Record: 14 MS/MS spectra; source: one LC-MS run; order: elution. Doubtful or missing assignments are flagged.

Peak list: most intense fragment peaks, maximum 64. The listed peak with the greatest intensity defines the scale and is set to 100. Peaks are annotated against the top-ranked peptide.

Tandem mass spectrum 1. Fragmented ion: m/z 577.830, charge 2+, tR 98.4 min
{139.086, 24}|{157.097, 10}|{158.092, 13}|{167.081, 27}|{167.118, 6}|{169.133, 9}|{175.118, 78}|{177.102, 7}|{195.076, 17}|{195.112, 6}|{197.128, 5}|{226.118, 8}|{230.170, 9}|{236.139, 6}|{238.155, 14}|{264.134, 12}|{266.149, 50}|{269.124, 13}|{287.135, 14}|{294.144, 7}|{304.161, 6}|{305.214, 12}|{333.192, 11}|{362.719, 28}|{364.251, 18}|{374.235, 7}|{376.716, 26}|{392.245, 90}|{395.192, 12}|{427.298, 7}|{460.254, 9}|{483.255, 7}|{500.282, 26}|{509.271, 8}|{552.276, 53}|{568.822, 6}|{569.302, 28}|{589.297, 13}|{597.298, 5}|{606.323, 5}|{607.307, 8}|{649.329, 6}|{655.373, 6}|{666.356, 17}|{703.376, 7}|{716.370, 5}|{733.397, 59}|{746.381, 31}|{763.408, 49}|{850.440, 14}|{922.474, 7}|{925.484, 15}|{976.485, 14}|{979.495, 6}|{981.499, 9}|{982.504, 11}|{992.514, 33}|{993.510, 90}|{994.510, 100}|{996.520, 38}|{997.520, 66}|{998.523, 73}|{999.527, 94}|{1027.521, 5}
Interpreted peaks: 158.092 -> y1-NH3, 175.118 -> y1, 264.134 -> internal PPS[Dehydrated], 266.149 -> internal S[Dehydrated]PV, 287.135 -> y2-NH3, 304.161 -> y2, 305.214 -> intact tag, 364.251 -> a1, 392.245 -> b1, 395.192 -> internal S[Dehydrated]PVE, 460.254 -> internal PPS[Dehydrated]PV, 483.255 -> y4-NH3, 500.282 -> y4, 552.276 -> y5-NH3, 568.822 -> precursor-H2O++, 569.302 -> y5, 589.297 -> internal PPS[Dehydrated]PVE, 649.329 -> y6-NH3, 655.373 -> b4, 666.356 -> y6, 746.381 -> y7-NH3, 763.408 -> y7
Rank 1: [TMTpro]-SPPS[Dehydrated]PVER - highly likely, 90%
PTMs: a TMTpro tag on the N-terminus and dehydration on S4
Molecular formula: C45[13C]7H84N12[15N]2O15
Precursor neutral mass: 1153.645 Da

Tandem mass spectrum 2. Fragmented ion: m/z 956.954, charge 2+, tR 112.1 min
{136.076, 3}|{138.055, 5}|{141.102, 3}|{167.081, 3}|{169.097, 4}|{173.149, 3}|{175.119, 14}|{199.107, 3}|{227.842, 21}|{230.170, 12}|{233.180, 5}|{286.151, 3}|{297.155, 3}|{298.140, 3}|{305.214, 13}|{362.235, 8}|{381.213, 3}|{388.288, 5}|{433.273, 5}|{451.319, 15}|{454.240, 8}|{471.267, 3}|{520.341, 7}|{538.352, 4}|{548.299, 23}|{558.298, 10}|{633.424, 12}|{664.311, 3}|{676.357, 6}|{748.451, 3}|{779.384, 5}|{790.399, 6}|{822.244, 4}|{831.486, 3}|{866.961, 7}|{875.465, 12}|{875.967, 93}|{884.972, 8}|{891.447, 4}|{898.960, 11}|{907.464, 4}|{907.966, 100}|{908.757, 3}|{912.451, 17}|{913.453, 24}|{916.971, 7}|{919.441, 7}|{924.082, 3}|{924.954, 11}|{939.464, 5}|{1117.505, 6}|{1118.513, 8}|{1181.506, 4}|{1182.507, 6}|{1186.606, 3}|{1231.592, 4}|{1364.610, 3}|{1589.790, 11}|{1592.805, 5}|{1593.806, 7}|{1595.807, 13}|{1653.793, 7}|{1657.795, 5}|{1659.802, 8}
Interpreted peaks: 305.214 -> intact tag, 362.235 -> b1, 433.273 -> b2, 451.319 -> y1, 520.341 -> y2-H3PO4, 548.299 -> b3, 633.424 -> y3-H3PO4, 676.357 -> b4, 748.451 -> y4-H3PO4, 790.399 -> b5, 891.447 -> a6, 907.464 -> precursor-H3PO4++, 907.966 -> precursor-H3PO4++ isotope, 919.441 -> b6, 1117.505 -> b8-CH4SO, 1118.513 -> b8-CH4SO isotope, 1181.506 -> b8, 1182.507 -> b8 isotope, 1364.610 -> y8
Rank 1: [TMTpro]-GADQNEM[Oxidation]DIS[Phospho]K[TMTpro] via the M+1 peak - almost certain, 99%
PTMs: a TMTpro tag on the N-terminus, oxidation on M7, phosphorylation on S10 and a TMTpro tag on K11
Molecular formula: C63[13C]14H129N16[15N]4O31PS
Precursor neutral mass: 1911.893 Da (M+1 peak)

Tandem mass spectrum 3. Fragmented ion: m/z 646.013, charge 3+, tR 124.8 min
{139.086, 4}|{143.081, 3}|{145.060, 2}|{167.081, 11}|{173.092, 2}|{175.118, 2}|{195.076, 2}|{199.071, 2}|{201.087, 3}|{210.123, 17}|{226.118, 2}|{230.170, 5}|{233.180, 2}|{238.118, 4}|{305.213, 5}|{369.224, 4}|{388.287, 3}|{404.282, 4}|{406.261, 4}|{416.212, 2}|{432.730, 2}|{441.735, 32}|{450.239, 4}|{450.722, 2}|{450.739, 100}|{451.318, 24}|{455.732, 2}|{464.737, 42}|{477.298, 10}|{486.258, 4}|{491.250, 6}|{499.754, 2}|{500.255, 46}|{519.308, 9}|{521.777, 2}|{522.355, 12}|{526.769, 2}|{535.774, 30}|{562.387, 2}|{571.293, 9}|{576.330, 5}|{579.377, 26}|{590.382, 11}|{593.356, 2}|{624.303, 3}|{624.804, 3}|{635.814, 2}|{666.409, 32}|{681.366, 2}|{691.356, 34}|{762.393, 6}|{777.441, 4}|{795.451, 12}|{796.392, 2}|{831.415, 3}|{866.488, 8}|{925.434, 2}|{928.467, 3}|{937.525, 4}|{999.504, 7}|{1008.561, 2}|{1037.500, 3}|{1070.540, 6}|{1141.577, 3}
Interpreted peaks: 305.213 -> intact tag, 404.282 -> b1, 451.318 -> y1, 522.355 -> y2, 579.377 -> y3, 666.409 -> y4, 777.441 -> y5-H2O, 795.451 -> y5, 831.415 -> b6, 866.488 -> y6, 928.467 -> b7, 937.525 -> y7, 999.504 -> b8, 1008.561 -> y8, 1070.540 -> b9, 1141.577 -> b10
Rank 1: [TMTpro]-VN[Ammonia-loss]GDASPAAAESGAK[TMTpro] - more likely than not, 70%
Precursor neutral mass: 1935.017 Da

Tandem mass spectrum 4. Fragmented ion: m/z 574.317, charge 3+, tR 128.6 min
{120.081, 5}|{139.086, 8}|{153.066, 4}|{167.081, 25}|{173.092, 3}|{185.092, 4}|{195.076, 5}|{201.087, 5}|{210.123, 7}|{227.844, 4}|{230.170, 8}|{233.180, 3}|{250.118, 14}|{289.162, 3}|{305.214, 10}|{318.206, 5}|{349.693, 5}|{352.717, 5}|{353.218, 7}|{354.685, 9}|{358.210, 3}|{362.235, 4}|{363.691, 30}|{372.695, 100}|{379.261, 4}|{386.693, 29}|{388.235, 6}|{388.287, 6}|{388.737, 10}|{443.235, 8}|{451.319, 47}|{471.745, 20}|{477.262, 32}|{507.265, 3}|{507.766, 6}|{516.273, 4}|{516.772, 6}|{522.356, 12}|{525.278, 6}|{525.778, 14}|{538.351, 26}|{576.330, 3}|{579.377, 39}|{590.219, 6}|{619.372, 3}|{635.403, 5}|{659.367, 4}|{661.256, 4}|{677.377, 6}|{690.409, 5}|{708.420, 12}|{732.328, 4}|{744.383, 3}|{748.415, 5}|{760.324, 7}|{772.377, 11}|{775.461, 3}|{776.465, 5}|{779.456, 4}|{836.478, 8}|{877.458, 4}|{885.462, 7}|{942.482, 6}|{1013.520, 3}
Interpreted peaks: 305.214 -> intact tag, 362.235 -> b1, 451.319 -> y1, 477.262 -> b2, 522.356 -> y2, 579.377 -> y3, 690.409 -> y4-H2O, 708.420 -> y4, 744.383 -> a5, 772.377 -> b5, 779.456 -> y5, 836.478 -> y6, 885.462 -> b6, 942.482 -> b7, 1013.520 -> b8
Rank 1: [TMTpro]-GDES[Dehydrated]PLGAEGAK[TMTpro] - highly likely, 85%
PTMs: a TMTpro tag on the N-terminus, dehydration on S4 and a TMTpro tag on K12
Molecular formula: C62[13C]14H123N15[15N]4O25
Precursor neutral mass: 1719.929 Da

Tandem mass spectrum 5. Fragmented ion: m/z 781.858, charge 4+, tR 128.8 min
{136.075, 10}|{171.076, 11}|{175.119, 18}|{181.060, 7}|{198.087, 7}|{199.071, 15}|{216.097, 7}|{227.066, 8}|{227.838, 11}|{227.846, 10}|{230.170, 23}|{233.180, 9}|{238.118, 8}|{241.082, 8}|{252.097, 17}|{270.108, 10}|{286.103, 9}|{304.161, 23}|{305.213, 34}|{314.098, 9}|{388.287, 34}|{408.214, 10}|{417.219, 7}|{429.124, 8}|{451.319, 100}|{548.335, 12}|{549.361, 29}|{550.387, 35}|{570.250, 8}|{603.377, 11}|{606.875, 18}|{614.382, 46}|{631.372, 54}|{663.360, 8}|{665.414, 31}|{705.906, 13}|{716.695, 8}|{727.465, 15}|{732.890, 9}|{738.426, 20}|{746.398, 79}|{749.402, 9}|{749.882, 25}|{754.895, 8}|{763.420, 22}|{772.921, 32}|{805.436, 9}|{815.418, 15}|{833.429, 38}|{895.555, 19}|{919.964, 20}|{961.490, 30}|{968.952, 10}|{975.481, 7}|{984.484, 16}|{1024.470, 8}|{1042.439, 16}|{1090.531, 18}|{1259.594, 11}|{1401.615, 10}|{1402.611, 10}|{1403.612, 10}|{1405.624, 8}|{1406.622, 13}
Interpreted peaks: -
Rank 1: not identified
Precursor neutral mass: 3123.403 Da

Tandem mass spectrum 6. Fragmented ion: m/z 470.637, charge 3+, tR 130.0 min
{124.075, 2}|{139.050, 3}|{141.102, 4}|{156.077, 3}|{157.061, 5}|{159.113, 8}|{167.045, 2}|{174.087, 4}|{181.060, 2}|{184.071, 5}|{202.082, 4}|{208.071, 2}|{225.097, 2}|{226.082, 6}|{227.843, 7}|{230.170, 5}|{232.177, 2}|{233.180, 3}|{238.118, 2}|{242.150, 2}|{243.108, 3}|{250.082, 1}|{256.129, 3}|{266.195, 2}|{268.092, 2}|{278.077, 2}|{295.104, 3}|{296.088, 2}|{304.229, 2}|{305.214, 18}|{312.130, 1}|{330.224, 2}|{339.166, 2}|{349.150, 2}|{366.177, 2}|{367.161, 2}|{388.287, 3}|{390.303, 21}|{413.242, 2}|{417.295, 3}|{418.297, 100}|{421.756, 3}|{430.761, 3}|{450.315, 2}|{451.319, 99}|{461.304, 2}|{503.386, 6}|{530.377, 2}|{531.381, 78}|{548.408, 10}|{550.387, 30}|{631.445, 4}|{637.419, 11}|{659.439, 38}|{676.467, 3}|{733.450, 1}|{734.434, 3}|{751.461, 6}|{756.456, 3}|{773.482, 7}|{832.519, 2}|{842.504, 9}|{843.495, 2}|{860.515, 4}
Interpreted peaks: 174.087 -> internal NS-CO, 184.071 -> internal NS-H2O, 202.082 -> internal NS, 242.150 -> internal LQ, 243.108 -> internal QN, 305.214 -> intact tag, 390.303 -> a1, 418.297 -> b1, 451.319 -> y1, 503.386 -> a2, 531.381 -> b2, 550.387 -> y2, 631.445 -> a3, 637.419 -> y3, 659.439 -> b3, 733.450 -> y4-H2O, 734.434 -> y4-NH3, 751.461 -> y4, 756.456 -> b4-NH3, 773.482 -> b4, 832.519 -> a5, 842.504 -> b5-H2O, 843.495 -> b5-NH3, 860.515 -> b5
Rank 1: [TMTpro]-LLQNSVK[TMTpro] - almost certain, 99%
PTMs: a TMTpro tag on the N-terminus and a TMTpro tag on K7
Molecular formula: C51[13C]14H114N12[15N]4O17
Precursor neutral mass: 1408.889 Da

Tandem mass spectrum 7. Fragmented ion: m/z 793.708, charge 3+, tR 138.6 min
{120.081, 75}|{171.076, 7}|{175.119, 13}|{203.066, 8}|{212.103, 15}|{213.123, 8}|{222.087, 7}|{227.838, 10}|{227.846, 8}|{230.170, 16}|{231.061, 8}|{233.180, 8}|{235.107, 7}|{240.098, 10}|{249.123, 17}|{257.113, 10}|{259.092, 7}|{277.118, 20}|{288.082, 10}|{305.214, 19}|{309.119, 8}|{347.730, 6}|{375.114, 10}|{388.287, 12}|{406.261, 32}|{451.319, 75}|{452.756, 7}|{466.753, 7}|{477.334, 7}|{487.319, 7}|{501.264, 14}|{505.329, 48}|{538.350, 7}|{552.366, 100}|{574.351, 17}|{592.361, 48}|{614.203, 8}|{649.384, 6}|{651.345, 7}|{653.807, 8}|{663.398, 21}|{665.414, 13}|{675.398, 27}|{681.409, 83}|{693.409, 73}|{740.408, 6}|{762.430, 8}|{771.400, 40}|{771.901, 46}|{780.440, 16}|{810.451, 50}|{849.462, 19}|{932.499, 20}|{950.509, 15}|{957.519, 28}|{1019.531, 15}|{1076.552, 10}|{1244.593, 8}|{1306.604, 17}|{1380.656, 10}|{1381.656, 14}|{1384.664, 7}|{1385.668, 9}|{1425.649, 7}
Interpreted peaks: 120.081 -> immonium F, 203.066 -> internal N[Deamidated]D-CO, 231.061 -> internal N[Deamidated]D, 249.123 -> internal FE-CO, 259.092 -> internal EE, 277.118 -> internal FE, 288.082 -> internal GN[Deamidated]D, 305.214 -> intact tag, 375.114 -> internal SGN[Deamidated]D, 406.261 -> b1, 451.319 -> y1, 477.334 -> a2, 487.319 -> b2-H2O, 505.329 -> b2, 552.366 -> y2, 574.351 -> b3-H2O, 592.361 -> b3, 663.398 -> y3-H2O, 665.414 -> a4, 675.398 -> b4-H2O, 681.409 -> y3, 693.409 -> b4, 762.430 -> b5-H2O, 780.440 -> b5, 810.451 -> y4, 849.462 -> b6-H3PO4, 950.509 -> b7-H3PO4, 957.519 -> y5, 1244.593 -> y8
Rank 1: [TMTpro]-TVSTSS[Phospho]TSGN[Deamidated]DFEETK[TMTpro] - highly likely, 90%
PTMs: a TMTpro tag on the N-terminus, phosphorylation on S6, deamidation on N10 and a TMTpro tag on K16
Molecular formula: C84[13C]14H158N19[15N]4O42P
Precursor neutral mass: 2378.102 Da

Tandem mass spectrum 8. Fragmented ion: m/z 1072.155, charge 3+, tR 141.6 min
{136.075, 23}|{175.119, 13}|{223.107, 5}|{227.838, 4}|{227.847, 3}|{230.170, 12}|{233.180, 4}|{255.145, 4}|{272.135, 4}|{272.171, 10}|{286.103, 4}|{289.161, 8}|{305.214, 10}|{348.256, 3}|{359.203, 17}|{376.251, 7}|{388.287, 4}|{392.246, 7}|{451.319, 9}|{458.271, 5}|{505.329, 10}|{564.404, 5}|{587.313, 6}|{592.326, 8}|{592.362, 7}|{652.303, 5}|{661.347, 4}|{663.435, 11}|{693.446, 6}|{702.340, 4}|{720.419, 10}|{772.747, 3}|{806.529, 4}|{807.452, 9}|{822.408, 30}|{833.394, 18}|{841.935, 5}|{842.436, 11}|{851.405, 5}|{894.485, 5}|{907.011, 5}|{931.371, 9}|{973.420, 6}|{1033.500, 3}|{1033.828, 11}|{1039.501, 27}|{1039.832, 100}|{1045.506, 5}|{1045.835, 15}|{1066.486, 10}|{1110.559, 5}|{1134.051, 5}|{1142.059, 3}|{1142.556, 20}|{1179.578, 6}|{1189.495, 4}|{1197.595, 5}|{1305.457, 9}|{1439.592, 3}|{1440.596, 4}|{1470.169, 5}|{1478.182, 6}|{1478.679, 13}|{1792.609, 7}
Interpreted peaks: 175.119 -> y1, 272.135 -> y2-NH3, 289.161 -> y2, 305.214 -> intact tag, 348.256 -> a1, 376.251 -> b1, 592.326 -> b3, 652.303 -> y5, 661.347 -> b4-H3PO4, 822.408 -> y7, 833.394 -> b6-H3PO4, 841.935 -> y12++, 842.436 -> y12++ isotope, 931.371 -> b6, 1142.059 -> y18++, 1142.556 -> y18++ isotope
Rank 1: [TMTpro]-ATDS[Phospho]GDPASTEDSEK[TMTpro]PDGISFENR via the M+1 peak - highly likely, 90%
PTMs: a TMTpro tag on the N-terminus, phosphorylation on S4 and a TMTpro tag on K15
Molecular formula: C118[13C]14H208N31[15N]4O55P
Precursor neutral mass: 3213.443 Da (M+1 peak)

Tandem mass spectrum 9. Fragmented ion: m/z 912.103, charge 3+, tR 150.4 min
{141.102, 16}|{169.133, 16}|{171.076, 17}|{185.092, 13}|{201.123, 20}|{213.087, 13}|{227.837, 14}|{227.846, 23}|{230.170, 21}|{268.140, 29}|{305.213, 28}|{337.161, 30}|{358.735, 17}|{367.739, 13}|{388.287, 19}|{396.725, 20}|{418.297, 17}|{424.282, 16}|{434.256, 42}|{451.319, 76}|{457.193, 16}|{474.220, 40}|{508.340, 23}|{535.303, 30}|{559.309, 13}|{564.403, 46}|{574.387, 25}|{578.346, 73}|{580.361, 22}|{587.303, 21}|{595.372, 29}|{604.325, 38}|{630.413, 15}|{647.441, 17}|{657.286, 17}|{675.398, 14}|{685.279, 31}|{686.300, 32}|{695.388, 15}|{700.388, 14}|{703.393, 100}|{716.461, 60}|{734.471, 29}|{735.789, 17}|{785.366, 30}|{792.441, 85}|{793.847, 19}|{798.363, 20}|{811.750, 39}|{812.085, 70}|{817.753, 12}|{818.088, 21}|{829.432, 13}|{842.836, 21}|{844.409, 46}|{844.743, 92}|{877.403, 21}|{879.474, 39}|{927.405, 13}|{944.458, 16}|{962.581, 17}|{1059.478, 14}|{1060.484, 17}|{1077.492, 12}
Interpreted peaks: 305.213 -> intact tag, 396.725 -> y4++, 434.256 -> b1, 451.319 -> y1, 535.303 -> b2, 580.361 -> y2, 686.300 -> b3, 695.388 -> y3, 785.366 -> b4, 792.441 -> y4, 879.474 -> y5
Rank 1: [TMTpro]-ETC[Trioxidation]VSGEDPTQGADLSPDEK[TMTpro] - about even, 40%
Precursor neutral mass: 2733.287 Da

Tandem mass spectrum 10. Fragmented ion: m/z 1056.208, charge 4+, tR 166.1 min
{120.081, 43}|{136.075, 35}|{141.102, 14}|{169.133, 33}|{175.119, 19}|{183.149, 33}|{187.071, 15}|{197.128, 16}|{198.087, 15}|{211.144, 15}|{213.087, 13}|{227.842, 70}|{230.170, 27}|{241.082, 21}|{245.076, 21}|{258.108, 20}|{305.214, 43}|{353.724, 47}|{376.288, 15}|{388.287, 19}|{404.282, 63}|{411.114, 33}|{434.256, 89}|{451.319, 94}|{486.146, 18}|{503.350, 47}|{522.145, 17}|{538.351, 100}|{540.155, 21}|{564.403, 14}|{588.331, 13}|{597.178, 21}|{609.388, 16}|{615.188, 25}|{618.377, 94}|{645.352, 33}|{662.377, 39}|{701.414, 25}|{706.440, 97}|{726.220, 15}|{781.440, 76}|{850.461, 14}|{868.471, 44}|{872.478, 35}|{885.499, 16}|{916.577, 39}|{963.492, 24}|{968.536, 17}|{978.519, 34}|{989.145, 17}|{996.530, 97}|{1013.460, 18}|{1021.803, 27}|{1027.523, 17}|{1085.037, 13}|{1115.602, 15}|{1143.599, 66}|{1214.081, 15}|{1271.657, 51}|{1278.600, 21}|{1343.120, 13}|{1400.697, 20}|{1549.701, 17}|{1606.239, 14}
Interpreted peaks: 136.075 -> immonium Y, 305.214 -> intact tag, 434.256 -> b1, 451.319 -> y1, 538.351 -> y2, 588.331 -> b3, 645.352 -> b4, 701.414 -> y3, 872.478 -> y5
Rank 1: [TMTpro]-EPGGWGAGAS[Phospho]APVEDDSDAETYGEENDEQGNYSK[TMTpro] via the M+2 peak - less likely, 35%; [TMTpro]-EPGGWGAGASAPVEDDSDAETY[Phospho]GEENDEQGNYSK[TMTpro] via the M+2 peak - less likely, 15%
These differ only in where the modification sits.
Precursor neutral mass: 4220.803 Da (M+2 peak)

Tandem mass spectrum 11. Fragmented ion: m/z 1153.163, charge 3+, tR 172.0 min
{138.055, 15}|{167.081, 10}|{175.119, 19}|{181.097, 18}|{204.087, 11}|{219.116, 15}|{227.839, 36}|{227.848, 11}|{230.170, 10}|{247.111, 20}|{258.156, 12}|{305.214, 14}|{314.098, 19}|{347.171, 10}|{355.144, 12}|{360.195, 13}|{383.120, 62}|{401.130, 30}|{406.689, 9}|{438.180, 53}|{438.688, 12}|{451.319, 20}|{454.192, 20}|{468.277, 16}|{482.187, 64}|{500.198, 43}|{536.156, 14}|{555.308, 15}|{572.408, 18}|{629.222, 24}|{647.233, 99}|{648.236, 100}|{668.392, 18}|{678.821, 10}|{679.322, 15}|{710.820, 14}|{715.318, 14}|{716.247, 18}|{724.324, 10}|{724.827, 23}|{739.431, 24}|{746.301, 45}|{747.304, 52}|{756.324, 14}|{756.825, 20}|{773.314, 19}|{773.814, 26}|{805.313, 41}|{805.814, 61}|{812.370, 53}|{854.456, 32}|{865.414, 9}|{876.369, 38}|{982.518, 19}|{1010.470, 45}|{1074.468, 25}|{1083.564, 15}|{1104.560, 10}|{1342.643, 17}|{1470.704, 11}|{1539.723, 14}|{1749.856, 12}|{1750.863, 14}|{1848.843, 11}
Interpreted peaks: 175.119 -> y1, 258.156 -> y2-CH4SO, 305.214 -> intact tag, 355.144 -> internal PPC[Carbamidomethyl], 406.689 -> y7-CH4SO++, 438.688 -> y7++, 468.277 -> b1, 536.156 -> internal PPC[Carbamidomethyl]T[Phospho], 555.308 -> b2, 668.392 -> b3, 715.318 -> y6-CH4SO, 739.431 -> b4, 756.324 -> y13-H3PO4++, 756.825 -> y13-H3PO4++ isotope, 773.314 -> y13-CH4SO++, 773.814 -> y13-CH4SO++ isotope, 805.313 -> y13++, 805.814 -> y13++ isotope, 812.370 -> y7-CH4SO, 854.456 -> b5, 876.369 -> y7, 982.518 -> b6, 1010.470 -> y9-CH4SO, 1074.468 -> y9, 1083.564 -> b7, 1342.643 -> b10, 1470.704 -> b11, 1539.723 -> b12-H3PO4, 1749.856 -> b14-H3PO4, 1750.863 -> b14-H3PO4 isotope
Rank 1: [TMTpro]-YSLADQTSGDQS[Phospho]PLPPC[Carbamidomethyl]T[Phospho]PTPPC[Carbamidomethyl]AEM[Oxidation]R via the M+1 peak - highly likely, 85%
PTMs: a TMTpro tag on the N-terminus, phosphorylation on S12, carbamidomethylation on C17, phosphorylation on T18, carbamidomethylation on C23 and oxidation on M26
Molecular formula: C132[13C]7H221N35[15N]2O55P2S3
Precursor neutral mass: 3456.467 Da (M+1 peak)

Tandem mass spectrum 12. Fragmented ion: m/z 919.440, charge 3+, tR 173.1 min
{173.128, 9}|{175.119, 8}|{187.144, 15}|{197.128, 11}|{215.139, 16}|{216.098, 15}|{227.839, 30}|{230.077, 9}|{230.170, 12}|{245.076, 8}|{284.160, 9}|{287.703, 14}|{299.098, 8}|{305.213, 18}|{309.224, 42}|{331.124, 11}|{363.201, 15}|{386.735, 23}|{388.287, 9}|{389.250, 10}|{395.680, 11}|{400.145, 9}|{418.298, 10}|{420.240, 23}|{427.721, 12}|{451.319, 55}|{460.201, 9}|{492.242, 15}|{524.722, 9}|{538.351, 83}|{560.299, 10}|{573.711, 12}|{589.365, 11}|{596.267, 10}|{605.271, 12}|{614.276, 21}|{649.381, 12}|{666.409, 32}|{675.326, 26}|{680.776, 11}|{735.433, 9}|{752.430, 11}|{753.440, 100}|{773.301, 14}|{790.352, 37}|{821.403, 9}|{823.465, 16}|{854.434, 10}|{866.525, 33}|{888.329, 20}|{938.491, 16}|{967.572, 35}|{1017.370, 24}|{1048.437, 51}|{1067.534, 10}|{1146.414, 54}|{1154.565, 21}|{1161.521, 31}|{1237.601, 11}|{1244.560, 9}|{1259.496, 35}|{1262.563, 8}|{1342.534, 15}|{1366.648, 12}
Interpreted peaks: 187.144 -> internal LT-CO, 197.128 -> internal LT-H2O, 215.139 -> internal LT, 216.098 -> internal TN, 230.077 -> internal ND, 245.076 -> internal DE, 305.213 -> intact tag, 331.124 -> internal TND, 420.240 -> b1, 451.319 -> y1, 538.351 -> y2, 560.299 -> b3-H3PO4, 649.381 -> y3-NH3, 666.409 -> y3, 675.326 -> b4-H3PO4, 735.433 -> y4-H2O, 753.440 -> y4, 773.301 -> b4, 790.352 -> b5-H3PO4, 866.525 -> y5, 888.329 -> b5, 967.572 -> y6, 1017.370 -> b6, 1048.437 -> b7-H3PO4, 1146.414 -> b7, 1161.521 -> b8-H3PO4, 1259.496 -> b8, 1262.563 -> b9-H3PO4, 1342.534 -> b9-H2O
Rank 1: [TMTpro]-N[Deamidated]S[Phospho]ADDEELTNDSLTLSQSK[TMTpro] - highly likely, 90%
PTMs: a TMTpro tag on the N-terminus, deamidation on N1, phosphorylation on S2 and a TMTpro tag on K19
Molecular formula: C98[13C]14H185N24[15N]4O49P
Precursor neutral mass: 2755.298 Da

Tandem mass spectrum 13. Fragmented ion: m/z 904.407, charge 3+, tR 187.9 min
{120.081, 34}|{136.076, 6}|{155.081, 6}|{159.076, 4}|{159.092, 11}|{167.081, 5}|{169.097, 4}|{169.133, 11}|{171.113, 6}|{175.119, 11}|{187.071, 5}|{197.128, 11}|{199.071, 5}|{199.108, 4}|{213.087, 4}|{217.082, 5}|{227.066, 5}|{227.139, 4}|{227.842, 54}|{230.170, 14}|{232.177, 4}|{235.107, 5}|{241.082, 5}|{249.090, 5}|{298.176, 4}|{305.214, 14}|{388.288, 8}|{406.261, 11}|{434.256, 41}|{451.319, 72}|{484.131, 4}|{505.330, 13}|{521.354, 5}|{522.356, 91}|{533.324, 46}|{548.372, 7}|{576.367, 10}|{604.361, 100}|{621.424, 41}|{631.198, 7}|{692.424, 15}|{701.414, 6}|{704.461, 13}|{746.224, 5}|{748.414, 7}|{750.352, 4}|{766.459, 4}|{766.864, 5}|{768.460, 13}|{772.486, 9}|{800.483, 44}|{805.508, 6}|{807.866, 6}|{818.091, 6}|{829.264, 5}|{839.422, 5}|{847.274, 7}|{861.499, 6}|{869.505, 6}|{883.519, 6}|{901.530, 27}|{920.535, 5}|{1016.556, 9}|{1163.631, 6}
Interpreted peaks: 120.081 -> immonium F, 169.097 -> internal AP, 169.133 -> internal PV-CO, 171.113 -> internal VA, 197.128 -> internal PV, 199.071 -> internal TN[Deamidated]-H2O, 217.082 -> internal TN[Deamidated], 298.176 -> internal PVT, 305.214 -> intact tag, 406.261 -> a1, 434.256 -> b1, 451.319 -> y1, 505.330 -> a2, 522.356 -> y2, 533.324 -> b2, 576.367 -> a3, 604.361 -> b3, 621.424 -> y3, 701.414 -> b4, 704.461 -> y4-CH4SO, 768.460 -> y4, 772.486 -> a5, 800.483 -> b5, 883.519 -> b6-H2O, 901.530 -> b6, 1016.556 -> b7, 1163.631 -> b8
Rank 1: [TMTpro]-EVAPVTN[Deamidated]FS[Phospho]DSDDT[Phospho]M[Oxidation]VAK[TMTpro] - more likely than not, 75%; [TMTpro]-EVAPVTNFS[Phospho]DS[Phospho]DDTM[Oxidation]VAK[TMTpro] via the M+1 peak - less likely, 15%
Precursor neutral mass: 2710.199 Da

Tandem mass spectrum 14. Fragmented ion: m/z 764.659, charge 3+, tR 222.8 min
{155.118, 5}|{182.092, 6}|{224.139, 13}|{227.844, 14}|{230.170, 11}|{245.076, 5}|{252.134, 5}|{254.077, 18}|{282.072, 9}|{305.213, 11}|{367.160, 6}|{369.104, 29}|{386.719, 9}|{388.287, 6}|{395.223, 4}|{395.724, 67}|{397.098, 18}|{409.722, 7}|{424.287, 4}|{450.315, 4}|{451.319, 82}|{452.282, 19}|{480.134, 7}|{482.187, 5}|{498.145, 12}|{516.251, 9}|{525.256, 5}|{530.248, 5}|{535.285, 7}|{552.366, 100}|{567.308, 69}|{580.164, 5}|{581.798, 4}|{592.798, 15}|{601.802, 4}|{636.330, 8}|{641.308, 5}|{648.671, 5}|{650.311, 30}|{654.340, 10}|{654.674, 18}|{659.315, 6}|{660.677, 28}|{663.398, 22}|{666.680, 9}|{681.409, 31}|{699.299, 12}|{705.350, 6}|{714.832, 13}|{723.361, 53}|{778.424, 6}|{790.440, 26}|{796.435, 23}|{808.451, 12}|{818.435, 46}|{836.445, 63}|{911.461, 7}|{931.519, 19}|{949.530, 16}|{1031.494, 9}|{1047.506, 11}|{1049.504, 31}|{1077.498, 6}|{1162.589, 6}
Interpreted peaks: 245.076 -> internal DE, 305.213 -> intact tag, 424.287 -> a1, 451.319 -> y1, 452.282 -> b1, 552.366 -> y2, 567.308 -> b2, 636.330 -> b3-H2O, 654.340 -> b3, 663.398 -> y3-H2O, 681.409 -> y3, 723.361 -> b4-H3PO4, 778.424 -> y4-H2O, 796.435 -> y4, 836.445 -> b5-H3PO4, 911.461 -> y5, 949.530 -> b6-H3PO4, 1047.506 -> b6
Rank 1: [TMTpro]-FDSS[Phospho]LLS[Phospho]S[Phospho]DDETK[TMTpro] - highly likely, 95%
PTMs: a TMTpro tag on the N-terminus, phosphorylation on S4, phosphorylation on S7, phosphorylation on S8 and a TMTpro tag on K13
Molecular formula: C76[13C]14H147N16[15N]4O42P3
Precursor neutral mass: 2290.955 Da

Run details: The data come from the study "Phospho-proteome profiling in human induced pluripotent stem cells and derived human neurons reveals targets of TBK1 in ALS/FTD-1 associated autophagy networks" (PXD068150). Sample origin: Homo sapiens. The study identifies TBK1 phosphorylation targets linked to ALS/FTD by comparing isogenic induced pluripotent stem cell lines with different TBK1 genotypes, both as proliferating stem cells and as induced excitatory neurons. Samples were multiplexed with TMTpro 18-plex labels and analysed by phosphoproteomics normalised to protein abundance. Cell pellets lysed in guanidine HCl, reduced, alkylated, LysC/trypsin digested, TMTpro 18-plex labelled and pooled; TiO2 phosphopeptide enrichment with flow-through kept; high-pH reversed-phase fractionation; Orbitrap LC-MS/MS with HCD MS2. The sample: method: TMTpro 18-plex, Orbitrap HCD MS2. Enzyme used for proteolysis: trypsin. Fragmentation used: HCD.